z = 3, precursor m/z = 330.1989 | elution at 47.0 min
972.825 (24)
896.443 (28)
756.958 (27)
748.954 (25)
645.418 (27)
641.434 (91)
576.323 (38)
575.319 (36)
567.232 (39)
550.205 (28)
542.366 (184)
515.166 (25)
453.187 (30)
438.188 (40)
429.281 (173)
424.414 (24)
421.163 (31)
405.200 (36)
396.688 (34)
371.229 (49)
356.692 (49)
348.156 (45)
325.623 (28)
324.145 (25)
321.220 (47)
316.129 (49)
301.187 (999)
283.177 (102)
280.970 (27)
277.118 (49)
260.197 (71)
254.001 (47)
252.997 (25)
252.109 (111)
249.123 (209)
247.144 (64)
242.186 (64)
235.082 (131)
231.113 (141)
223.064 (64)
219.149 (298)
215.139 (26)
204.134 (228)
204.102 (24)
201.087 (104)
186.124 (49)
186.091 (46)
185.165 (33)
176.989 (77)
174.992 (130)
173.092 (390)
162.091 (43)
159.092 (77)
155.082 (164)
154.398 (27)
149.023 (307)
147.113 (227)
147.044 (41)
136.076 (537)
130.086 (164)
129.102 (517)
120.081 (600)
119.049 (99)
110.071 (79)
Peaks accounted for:
mz,ion
147.113,y1 +K
204.134,y2 +G
301.187,y3 +P
429.281,y4 +K
542.366,y5 +I
641.434,y6 +V
321.220,y6++
201.087,b2 +AE
348.156,b3 +F
129.102,y1-H2O
130.086,y1-NH3
186.124,y2-H2O
283.177,y3-H2O
173.092,a2
155.082,internal-PG
219.149,internal-FV-CO
242.186,internal-IK
247.144,internal-FV
249.123,internal-EF-CO
277.118,internal-EF
120.081,imm F
Match: AEFVIKPGK 0.99
Modified residues: none | Matched intensity: 63% | Bonds covered: 7 of 8 | Source protein: DEK-C domain-containing protein (CHLRE_12g513150v5, A8JH97) | Protein's organism: Chlamydomonas reinhardtii | Precursor neutral mass: 987.575 Da

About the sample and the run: Species of origin: Chlamydomonas reinhardtii. Conditions of this sample: material: soluble secretome of mating gametes; extract: SDS-PAGE gel slice, tryptic digest. Enzymatic digestion was performed using trypsin. Source instrument: Orbitrap Fusion.